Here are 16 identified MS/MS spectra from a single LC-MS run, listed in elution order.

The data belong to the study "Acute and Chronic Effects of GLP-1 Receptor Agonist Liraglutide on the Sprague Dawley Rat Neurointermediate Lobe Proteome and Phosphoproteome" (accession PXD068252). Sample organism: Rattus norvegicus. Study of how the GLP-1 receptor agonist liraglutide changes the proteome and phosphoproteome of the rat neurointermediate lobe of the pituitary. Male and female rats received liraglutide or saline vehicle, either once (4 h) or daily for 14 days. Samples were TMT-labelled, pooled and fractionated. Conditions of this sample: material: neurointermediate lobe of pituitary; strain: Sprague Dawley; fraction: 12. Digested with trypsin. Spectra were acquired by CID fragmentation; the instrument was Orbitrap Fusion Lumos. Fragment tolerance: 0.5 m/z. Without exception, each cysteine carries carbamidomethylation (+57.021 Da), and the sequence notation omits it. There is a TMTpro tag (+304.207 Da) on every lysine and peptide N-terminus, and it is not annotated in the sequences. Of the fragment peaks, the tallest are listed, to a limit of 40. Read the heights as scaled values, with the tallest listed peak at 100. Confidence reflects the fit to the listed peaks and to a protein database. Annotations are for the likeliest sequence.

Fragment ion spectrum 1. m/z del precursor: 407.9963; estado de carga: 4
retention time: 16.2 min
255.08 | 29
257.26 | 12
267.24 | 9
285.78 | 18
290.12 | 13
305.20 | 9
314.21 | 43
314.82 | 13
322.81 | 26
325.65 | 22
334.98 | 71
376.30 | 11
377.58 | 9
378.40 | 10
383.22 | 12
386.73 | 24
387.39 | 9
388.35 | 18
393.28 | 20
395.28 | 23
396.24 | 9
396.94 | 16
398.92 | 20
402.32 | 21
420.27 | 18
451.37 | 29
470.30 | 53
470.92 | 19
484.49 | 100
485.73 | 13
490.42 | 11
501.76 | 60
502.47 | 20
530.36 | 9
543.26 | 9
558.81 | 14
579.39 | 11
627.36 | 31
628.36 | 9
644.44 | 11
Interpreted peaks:
- y3 +AHR, 383.22
- y5++ +PF, 314.21
- y7++ +GK, 558.81
- b1 +A, 376.30
- b3++ +HG, 285.78
- b4++ +K, 501.76
- b4+++, 334.98
- y4 or y6++, 530.36
- y5 or y8++, 627.36
Candidate: AHGKPFAHR
Certainty: secure, 98%
Lower-ranked matches: none close
Modified residues: only the fixed ones | Cleavages seen: 5 of 8 | Protein's organism: Rattus norvegicus | Stretches of unproven order: P5-F6, A7-R9

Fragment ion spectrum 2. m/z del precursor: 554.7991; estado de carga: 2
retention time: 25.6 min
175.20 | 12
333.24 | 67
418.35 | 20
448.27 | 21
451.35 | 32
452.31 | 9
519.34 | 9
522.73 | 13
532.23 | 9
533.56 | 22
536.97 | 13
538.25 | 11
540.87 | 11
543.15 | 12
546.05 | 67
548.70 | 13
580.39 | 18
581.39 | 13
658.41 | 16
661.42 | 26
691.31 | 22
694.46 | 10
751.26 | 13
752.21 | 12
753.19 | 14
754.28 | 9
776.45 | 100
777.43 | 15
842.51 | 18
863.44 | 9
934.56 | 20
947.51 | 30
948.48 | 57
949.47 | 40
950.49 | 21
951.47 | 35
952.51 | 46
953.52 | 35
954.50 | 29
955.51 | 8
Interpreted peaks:
- y1 +R, 175.20
- y3 +SA, 333.24
- y4 +D, 448.27
- y7 +GGE, 691.31
- b1 +L, 418.35
- b4 +GGE, 661.42
- b5 +D, 776.45
- b6 +S, 863.44
- b7 +A, 934.56
- parent-H2O++, 546.05
- b5 13C, 777.43
Candidate: LGGEDSAR
Certainty: secure, 98%
Lower-ranked matches: none close
Modified residues: only the fixed ones | Cleavages seen: 5 of 7 | Stretches of unproven order: G2-E4

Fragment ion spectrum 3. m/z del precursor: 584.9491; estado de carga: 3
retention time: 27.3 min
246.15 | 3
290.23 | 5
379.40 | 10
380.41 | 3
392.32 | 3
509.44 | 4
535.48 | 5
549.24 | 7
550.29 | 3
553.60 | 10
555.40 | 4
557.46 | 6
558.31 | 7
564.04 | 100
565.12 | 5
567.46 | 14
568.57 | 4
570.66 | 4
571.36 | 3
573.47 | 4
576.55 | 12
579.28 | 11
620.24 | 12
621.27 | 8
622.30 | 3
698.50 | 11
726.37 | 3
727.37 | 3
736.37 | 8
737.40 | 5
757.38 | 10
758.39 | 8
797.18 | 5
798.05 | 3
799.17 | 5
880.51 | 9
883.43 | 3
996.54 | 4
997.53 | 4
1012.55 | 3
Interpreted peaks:
- y4, 549.24
- y5 +A, 620.24
- y6 +H, 757.38
- y6++, 379.40
- y8++ +M[Oxidation]I, 509.44
- b4, 736.37
- b5 +M[Oxidation], 883.43
- b6 +I, 996.54
- b7++ +H, 567.46
- parent-H2O+++, 579.28
- y4 13C, 550.29
- b4 13C, 737.40
Candidate: TTNDM[Oxidation]IHAENMR
Certainty: secure, 98%
Lower-ranked matches: none close
Modified residues: oxidation on M5 | Cleavages seen: 5 of 11 | Protein's organism: Rattus norvegicus | Stretches of unproven order: T1-D4, E9-R12

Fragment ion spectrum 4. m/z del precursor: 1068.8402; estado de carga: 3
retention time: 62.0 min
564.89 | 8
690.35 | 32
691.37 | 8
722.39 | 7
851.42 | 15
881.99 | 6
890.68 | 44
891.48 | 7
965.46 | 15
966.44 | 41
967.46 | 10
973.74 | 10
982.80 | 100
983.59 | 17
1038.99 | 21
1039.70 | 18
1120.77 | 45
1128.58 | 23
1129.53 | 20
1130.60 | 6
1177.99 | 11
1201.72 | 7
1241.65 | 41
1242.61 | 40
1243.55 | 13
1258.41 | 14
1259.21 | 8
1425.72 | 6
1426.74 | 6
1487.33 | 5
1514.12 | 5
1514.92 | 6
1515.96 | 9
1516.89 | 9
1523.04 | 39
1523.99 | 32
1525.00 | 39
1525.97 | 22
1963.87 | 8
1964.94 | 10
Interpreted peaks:
- y7, 690.35
- y14++, 890.68
- y16 +PS, 1963.87
- y16++, 982.80
- y17++ +L, 1038.99
- y18++ +Y, 1120.77
- y19++ +N, 1177.99
- b3 +CQE, 722.39
- b4 +E, 851.42
- b5 +N, 965.46
- b6 +Y, 1128.58
- b6++, 564.89
- b7 +L, 1241.65
- b9 +PS, 1425.72
- b16++, 1258.41
- b21++, 1487.33
- b22++ +G, 1515.96
- y16-H2O++, 973.74
- y7 13C, 691.37
- b6 13C, 1129.53
- b7 13C, 1242.61
- b9 13C, 1426.74
- y16 13C, 1964.94
Candidate: CQEENYLPSPCQSGQKPCGSGGR
Certainty: probable, 90%
Lower-ranked matches: none close
Modified residues: only the fixed ones | Cleavages seen: 9 of 22 | Stretches of unproven order: C1-E3, P8-S9, P10-K16, P17-G21

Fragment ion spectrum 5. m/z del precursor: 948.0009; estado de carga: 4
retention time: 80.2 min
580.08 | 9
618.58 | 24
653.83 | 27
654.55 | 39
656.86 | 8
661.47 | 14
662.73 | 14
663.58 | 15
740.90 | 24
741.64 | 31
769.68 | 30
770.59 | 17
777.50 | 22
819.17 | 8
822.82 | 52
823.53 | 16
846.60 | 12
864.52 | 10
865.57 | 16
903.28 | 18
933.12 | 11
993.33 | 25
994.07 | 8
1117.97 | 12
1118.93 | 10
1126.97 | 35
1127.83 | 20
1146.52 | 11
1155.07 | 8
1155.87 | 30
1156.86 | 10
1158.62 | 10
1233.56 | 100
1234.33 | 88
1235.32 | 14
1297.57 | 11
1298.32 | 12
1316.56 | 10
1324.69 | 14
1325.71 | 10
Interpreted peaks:
- y10, 1158.62
- y10++, 580.08
- y14++, 769.68
- y15++ +V, 819.17
- y17++ +PA, 903.28
- y20++ +PMK, 1233.56
- y20+++, 822.82
- y22++ +GA, 1297.57
- b5, 777.50
- b6 +S, 864.52
- b12, 1324.69
- b15++ +PMK, 993.33
- b18++ +PAV, 1126.97
- b19++ +G, 1155.07
- b22++ +PPQ, 1316.56
- b12 13C, 1325.71
Candidate: ISNSASSSGTGAPMKPAVGPPQPSDQDTLVQR
Certainty: probable, 90%
Lower-ranked matches: none close
Modified residues: only the fixed ones | Cleavages seen: 9 of 31 | Protein's organism: Rattus norvegicus | Stretches of unproven order: I1-A5, S7-T10, G11-A12, P13-K15, P16-A17, P20-Q22, P23-R32

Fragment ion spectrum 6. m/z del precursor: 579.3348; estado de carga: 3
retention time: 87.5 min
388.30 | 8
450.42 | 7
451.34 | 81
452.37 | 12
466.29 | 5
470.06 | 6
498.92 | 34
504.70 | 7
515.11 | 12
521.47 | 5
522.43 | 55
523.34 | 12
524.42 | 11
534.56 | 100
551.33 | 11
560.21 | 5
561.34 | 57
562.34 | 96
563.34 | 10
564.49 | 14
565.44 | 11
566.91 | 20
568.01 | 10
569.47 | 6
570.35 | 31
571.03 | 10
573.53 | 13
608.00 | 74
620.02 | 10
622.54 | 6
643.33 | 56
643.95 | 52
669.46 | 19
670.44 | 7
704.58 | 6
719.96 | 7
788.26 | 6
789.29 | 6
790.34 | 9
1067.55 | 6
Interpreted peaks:
- y1 +K, 451.34
- y2 +A, 522.43
- y3 +F, 669.46
- b2 +YT, 569.47
- b6++, 498.92
- b7 +A, 1067.55
- b7++, 534.56
- b8++ +F, 608.00
- b9++ +A, 643.33
- b2-H2O, 551.33
- parent-H2O+++, 573.53
- y1 13C, 452.37
- y2 13C, 523.34
- y3 13C, 670.44
Candidate: YTQELGAFAK
Certainty: probable, 90%
Lower-ranked matches: none close
Modified residues: only the fixed ones | Cleavages seen: 5 of 9 | Protein's organism: Rattus norvegicus | Stretches of unproven order: Y1-T2, Q3-G6

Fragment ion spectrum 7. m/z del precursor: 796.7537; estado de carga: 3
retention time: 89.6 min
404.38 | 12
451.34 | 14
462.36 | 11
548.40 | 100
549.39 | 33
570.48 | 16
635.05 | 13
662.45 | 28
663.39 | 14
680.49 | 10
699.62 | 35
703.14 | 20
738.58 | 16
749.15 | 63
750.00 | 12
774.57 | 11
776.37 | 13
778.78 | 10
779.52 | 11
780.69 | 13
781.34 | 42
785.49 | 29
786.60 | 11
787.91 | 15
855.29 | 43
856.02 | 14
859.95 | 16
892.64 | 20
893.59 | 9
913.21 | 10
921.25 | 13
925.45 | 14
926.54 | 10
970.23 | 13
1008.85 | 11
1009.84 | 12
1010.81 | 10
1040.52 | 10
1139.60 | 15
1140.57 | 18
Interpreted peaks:
- y1 +K, 451.34
- y2 +P, 548.40
- y3 +N, 662.45
- y5 +TE, 892.64
- b7, 1040.52
- b8 +V, 1139.60
- b8++, 570.48
- b9++ +E, 635.05
- b10++ +E, 699.62
- b11++ +V, 749.15
- b14++ +TEN, 921.25
- b6 or y14++, 925.45
- y2 13C, 549.39
- y3 13C, 663.39
- y5 13C, 893.59
Candidate: YADGTIDVEEVTENPK
Certainty: probable, 90%
Lower-ranked matches: none close
Modified residues: only the fixed ones | Cleavages seen: 8 of 15 | Protein's organism: Rattus norvegicus | Stretches of unproven order: Y1-D7, T12-E13

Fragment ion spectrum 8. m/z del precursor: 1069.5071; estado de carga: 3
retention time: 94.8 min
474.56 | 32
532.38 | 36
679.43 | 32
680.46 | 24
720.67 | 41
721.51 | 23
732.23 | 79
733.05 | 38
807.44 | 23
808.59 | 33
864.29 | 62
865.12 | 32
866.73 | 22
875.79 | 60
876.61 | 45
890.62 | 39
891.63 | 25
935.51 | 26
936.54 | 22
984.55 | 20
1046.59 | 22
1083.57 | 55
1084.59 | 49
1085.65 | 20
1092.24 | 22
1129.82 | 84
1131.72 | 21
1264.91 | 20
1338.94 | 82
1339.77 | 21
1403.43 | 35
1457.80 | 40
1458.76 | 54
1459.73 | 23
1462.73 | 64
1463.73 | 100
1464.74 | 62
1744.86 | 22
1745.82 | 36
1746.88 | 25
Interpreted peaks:
- y6, 532.38
- y7 +F, 679.43
- y8 +Q, 807.44
- y9 +Q, 935.51
- y14, 1462.73
- y14++, 732.23
- y17++ +GTE, 875.79
- b7, 984.55
- b8 +V, 1083.57
- b12, 1457.80
- b14++ +GT, 808.59
- b15 +E, 1744.86
- b22++, 1264.91
- y10-H2O, 1046.59
- y17-H2O++, 866.73
- y23-H2O++, 1131.72
Candidate: GESFDSGVSSSIGTEPDSVEQQFGAGATR
Certainty: probable, 90%
Lower-ranked matches: none close
Modified residues: only the fixed ones | Cleavages seen: 9 of 28 | Protein's organism: Rattus norvegicus | Stretches of unproven order: G1-G7, S9-I12, G13-T14, P16-E20, G24-R29

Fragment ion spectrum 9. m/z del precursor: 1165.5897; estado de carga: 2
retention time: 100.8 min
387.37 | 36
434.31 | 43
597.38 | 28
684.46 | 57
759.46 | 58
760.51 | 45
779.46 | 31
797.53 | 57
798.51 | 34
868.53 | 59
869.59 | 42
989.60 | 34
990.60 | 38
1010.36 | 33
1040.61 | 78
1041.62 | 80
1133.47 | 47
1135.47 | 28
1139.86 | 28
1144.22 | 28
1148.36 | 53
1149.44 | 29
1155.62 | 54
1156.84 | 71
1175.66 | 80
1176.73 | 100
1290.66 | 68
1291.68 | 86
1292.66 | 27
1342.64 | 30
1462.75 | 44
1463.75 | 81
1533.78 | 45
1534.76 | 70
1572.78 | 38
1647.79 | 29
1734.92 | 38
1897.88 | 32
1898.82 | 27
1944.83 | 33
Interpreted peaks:
- y3 +LVR, 387.37
- y7, 759.46
- y9 +TE, 989.60
- y11 +SV, 1175.66
- y12 +D, 1290.66
- y14 +GD, 1462.75
- y15 +A, 1533.78
- b1 +E, 434.31
- b2 +Y, 597.38
- b3 +S, 684.46
- b4 +I, 797.53
- b5 +A, 868.53
- b7 +GD, 1040.61
- b8 +D, 1155.62
- b4-H2O, 779.46
- parent-H2O++, 1156.84
- b4 13C, 798.51
- b5 13C, 869.59
Candidate: EYSIAGDDSVTEGVTDLVR
Certainty: secure, 99%
Lower-ranked matches: none close
Modified residues: only the fixed ones | Cleavages seen: 10 of 18 | Protein's organism: Rattus norvegicus | Stretches of unproven order: G6-D7, S9-V10, T11-E12, G13-D16, L17-R19

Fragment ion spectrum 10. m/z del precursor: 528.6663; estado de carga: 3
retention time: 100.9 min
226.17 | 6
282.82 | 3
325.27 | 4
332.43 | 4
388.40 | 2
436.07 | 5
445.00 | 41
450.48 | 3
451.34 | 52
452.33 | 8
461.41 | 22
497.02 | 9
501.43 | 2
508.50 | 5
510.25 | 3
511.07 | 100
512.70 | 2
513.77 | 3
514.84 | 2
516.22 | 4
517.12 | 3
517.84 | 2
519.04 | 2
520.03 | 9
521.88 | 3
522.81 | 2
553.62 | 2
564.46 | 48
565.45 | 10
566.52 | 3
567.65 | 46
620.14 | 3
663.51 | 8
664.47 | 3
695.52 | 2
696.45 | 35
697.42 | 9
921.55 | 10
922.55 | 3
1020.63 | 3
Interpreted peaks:
- y1 +K, 451.34
- y1++, 226.17
- y2 +I, 564.46
- y2++, 282.82
- y3 +V, 663.51
- y3++, 332.43
- y5++ +PQ, 445.00
- y6++ +L, 501.43
- b3 +MFL, 696.45
- b5 +PQ, 921.55
- b5++, 461.41
- b6 +V, 1020.63
- b6++, 511.07
- b7++ +I, 567.65
- y2 13C, 565.45
- y3 13C, 664.47
- b3 13C, 697.42
- b5 13C, 922.55
Candidate: MFLPQVIK
Certainty: secure, 99%
Lower-ranked matches: none close
Modified residues: only the fixed ones | Cleavages seen: 5 of 7 | Protein's organism: Rattus norvegicus | Stretches of unproven order: M1-F2, P4-Q5

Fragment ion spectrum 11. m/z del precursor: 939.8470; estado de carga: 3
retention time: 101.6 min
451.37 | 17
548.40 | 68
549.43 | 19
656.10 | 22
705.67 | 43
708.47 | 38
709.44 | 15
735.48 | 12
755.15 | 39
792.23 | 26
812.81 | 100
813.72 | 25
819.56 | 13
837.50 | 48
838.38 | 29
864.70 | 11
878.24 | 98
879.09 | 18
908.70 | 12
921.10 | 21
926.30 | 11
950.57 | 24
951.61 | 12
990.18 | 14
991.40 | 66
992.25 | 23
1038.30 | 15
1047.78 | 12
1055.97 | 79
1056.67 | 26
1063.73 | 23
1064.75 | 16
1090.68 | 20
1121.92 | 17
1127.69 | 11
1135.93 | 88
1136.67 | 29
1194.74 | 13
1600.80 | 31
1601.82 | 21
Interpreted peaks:
- y1 +K, 451.37
- y2 +P, 548.40
- y3 +C, 708.47
- y4 +E, 837.50
- y5 +I, 950.57
- y6 +L, 1063.73
- y7 +M, 1194.74
- b9++, 656.10
- b10++ +V, 705.67
- b11++ +V, 755.15
- b12++ +D, 812.81
- b13++ +M, 878.24
- b15++ +LI, 991.40
- b16++ +E, 1055.97
- b17++ +C, 1135.93
- y4-H2O, 819.56
- y2 13C, 549.43
- y3 13C, 709.44
- y4 13C, 838.38
- y5 13C, 951.61
- y6 13C, 1064.75
Candidate: NVQALTHNQVVDMLIECPK
Certainty: secure, 99%
Lower-ranked matches: none close
Modified residues: only the fixed ones | Cleavages seen: 10 of 18 | Stretches of unproven order: N1-Q9

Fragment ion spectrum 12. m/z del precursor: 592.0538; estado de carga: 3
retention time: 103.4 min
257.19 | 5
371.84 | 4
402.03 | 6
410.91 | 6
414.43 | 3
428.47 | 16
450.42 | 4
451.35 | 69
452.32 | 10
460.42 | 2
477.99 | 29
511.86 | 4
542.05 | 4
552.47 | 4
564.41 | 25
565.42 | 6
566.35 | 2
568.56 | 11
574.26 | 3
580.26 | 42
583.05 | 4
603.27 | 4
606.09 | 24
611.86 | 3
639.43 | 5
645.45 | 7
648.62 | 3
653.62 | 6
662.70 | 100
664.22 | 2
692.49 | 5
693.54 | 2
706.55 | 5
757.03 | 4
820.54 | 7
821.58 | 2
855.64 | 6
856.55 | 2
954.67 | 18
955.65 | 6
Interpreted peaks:
- y1 +K, 451.35
- y2 +L, 564.41
- y3 +Q, 692.49
- y4 +Q, 820.54
- y4++, 410.91
- y5++ +V, 460.42
- b3 +LLN, 645.45
- b5 +PL, 855.64
- b5++, 428.47
- b6 +V, 954.67
- b6++, 477.99
- b7++ +Q, 542.05
- b8++ +Q, 606.09
- b9++ +L, 662.70
- y1 13C, 452.32
- y3 13C, 693.54
- y4 13C, 821.58
- b5 13C, 856.55
- b6 13C, 955.65
Candidate: LLNPLVQQLK
Certainty: secure, 99%
Lower-ranked matches: none close
Modified residues: only the fixed ones | Cleavages seen: 6 of 9 | Stretches of unproven order: L1-N3, P4-L5

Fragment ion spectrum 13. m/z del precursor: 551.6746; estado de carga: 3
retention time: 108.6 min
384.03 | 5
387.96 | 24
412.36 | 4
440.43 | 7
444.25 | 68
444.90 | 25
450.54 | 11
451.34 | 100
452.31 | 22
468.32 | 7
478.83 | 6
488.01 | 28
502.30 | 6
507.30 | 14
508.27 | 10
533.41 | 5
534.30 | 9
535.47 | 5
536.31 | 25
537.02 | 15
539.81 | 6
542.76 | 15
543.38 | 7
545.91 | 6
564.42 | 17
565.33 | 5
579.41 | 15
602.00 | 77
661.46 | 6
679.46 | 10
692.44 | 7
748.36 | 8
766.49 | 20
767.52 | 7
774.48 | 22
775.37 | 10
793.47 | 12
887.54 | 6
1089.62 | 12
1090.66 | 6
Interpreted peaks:
- y1 +K, 451.34
- y2 +L, 564.42
- y3 +D, 679.46
- y4 +S, 766.49
- y4++, 384.03
- y5++ +I, 440.43
- b4, 774.48
- b4++, 387.96
- b5 +I, 887.54
- b5++, 444.25
- b7 +SD, 1089.62
- b8++ +L, 602.00
- b6-H2O++, 478.83
- b7-H2O++, 536.31
- b6++ or y6-H2O++, 488.01
- y1 13C, 452.31
- y2 13C, 565.33
- y4 13C, 767.52
- b4 13C, 775.37
- b7 13C, 1090.66
Candidate: LENIISDLK
Certainty: secure, 99%
Lower-ranked matches: none close
Modified residues: only the fixed ones | Cleavages seen: 5 of 8 | Stretches of unproven order: L1-I4

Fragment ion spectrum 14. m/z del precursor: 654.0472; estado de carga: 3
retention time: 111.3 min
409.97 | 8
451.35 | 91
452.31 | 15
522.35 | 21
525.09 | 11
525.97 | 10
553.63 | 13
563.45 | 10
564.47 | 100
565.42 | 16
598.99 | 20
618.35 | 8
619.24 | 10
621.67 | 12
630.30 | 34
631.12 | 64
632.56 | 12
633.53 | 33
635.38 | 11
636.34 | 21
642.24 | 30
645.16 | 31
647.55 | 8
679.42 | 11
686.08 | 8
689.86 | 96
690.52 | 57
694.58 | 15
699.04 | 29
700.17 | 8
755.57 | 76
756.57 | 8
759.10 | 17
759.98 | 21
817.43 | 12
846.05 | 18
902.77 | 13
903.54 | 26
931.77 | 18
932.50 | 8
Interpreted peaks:
- y1 +K, 451.35
- y2 +L, 564.47
- b3 +TLC, 679.42
- b7++, 598.99
- b8++ +S, 642.24
- b9++ +I, 699.04
- b10++ +L, 755.57
- b8-H2O++, 633.53
- b9-H2O++, 689.86
- y1 13C, 452.31
- y2 13C, 565.42
Candidate: TLCPLCFSILK
Certainty: probable, 90%
Lower-ranked matches: none close
Modified residues: only the fixed ones | Cleavages seen: 5 of 10 | Protein's organism: Rattus norvegicus | Stretches of unproven order: T1-C3, P4-F7

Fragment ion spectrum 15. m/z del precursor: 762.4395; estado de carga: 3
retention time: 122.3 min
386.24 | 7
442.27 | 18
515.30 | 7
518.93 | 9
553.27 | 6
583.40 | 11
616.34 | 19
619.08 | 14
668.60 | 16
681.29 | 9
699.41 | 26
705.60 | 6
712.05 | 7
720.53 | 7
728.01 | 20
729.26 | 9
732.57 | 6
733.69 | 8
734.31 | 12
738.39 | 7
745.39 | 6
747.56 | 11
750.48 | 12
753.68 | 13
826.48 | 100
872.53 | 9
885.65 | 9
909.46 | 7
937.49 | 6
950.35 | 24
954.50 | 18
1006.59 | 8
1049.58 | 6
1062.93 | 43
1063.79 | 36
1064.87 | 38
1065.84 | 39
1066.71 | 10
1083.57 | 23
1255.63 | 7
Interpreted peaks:
- y9, 1049.58
- b4++, 518.93
- b5++ +E, 583.40
- b6++ +A, 619.08
- b7++ +V, 668.60
- b8++ +S, 712.05
- b9++ +A, 747.56
- b11++ +FE, 885.65
- b13++ +EL, 1006.59
- y11-H2O++, 616.34
- y12-NH3++ or y12-H2O++, 681.29
- y8 or b12++, 950.35
Candidate: GKIEEAVSAFEELVR
Certainty: secure, 99%
Lower-ranked matches: none close
Modified residues: only the fixed ones | Cleavages seen: 8 of 14 | Stretches of unproven order: G1-E4, F10-E11, E12-L13, V14-R15

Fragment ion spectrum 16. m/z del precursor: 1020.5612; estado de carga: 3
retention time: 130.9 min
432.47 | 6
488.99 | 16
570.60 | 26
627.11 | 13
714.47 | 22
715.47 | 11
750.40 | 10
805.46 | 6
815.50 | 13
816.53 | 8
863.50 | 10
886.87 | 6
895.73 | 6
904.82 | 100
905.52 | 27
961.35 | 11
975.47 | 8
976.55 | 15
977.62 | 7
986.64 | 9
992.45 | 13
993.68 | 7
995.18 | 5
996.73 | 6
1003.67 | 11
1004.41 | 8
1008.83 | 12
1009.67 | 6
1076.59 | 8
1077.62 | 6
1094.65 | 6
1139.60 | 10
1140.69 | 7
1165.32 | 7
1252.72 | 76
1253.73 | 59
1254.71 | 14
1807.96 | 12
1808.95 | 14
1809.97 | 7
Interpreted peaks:
- y6, 714.47
- y7 +T, 815.50
- y9 +ST, 1003.67
- y17, 1807.96
- y17++, 904.82
- y18++ +L, 961.35
- b4, 750.40
- b5 +L, 863.50
- b5++, 432.47
- b6 +I, 976.55
- b6++, 488.99
- b7 +Y, 1139.60
- b7++, 570.60
- b8 +L, 1252.72
- b8++, 627.11
- y9-NH3, 986.64
- y17-H2O++, 895.73
- y7 13C, 816.53
- b6 13C, 977.62
- b7 13C, 1140.69
- b8 13C, 1253.73
- y17 13C, 1808.95
Candidate: EGMQLIYLPPSPLLAESTTPITDIR
Certainty: probable, 90%
Lower-ranked matches: none close
Modified residues: only the fixed ones | Cleavages seen: 8 of 24 | Protein's organism: Rattus norvegicus | Stretches of unproven order: E1-Q4, P9-E16, S17-T18, P20-R25